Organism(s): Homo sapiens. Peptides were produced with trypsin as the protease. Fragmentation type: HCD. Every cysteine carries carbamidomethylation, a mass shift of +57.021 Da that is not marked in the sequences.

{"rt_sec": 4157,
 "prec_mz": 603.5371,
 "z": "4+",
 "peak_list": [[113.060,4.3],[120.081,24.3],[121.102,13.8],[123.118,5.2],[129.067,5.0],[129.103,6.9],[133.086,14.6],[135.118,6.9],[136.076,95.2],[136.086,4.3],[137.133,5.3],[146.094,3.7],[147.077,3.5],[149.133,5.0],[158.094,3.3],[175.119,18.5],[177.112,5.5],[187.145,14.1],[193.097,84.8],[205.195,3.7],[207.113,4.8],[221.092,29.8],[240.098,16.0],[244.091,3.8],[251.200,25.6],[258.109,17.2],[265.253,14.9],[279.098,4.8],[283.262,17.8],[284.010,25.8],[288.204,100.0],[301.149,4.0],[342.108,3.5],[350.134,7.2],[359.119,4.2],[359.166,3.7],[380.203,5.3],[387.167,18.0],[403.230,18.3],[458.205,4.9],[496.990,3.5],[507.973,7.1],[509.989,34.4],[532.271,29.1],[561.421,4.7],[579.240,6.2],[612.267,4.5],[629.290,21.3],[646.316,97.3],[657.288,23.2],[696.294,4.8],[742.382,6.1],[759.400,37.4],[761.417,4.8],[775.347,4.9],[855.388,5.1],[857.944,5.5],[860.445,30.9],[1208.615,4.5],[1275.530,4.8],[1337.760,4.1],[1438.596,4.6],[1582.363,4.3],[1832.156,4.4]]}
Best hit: GYEQFAYDGKDYLTLNEDLR picked at isotope +1 0.90
Modified residues: none | Formula: C108H156N26O37 | Theoretical neutral mass: 2409.1125 Da | Cleavages seen: 10 of 19 | Stretches of unproven order: G1-Y2, Q4-A6, Y7-L13
Matched peaks:
m/z 288.20: y2
m/z 646.32: y5
m/z 136.08: imm. Y
m/z 193.10: a2
m/z 759.40: y6
m/z 860.45: y7
m/z 221.09: b2
m/z 532.27: y4
m/z 120.08: imm. F
m/z 629.29: y5-NH3
m/z 175.12: y1
m/z 403.23: y3
m/z 258.11: EQ internal
m/z 240.10: EQ-H2O internal
m/z 350.13: b3
m/z 380.20: y6++
m/z 279.10: YD internal
m/z 696.29: b6
m/z 359.12: NED internal
m/z 301.15: DGK internal
m/z 244.09: NE internal
m/z 158.09: y1-NH3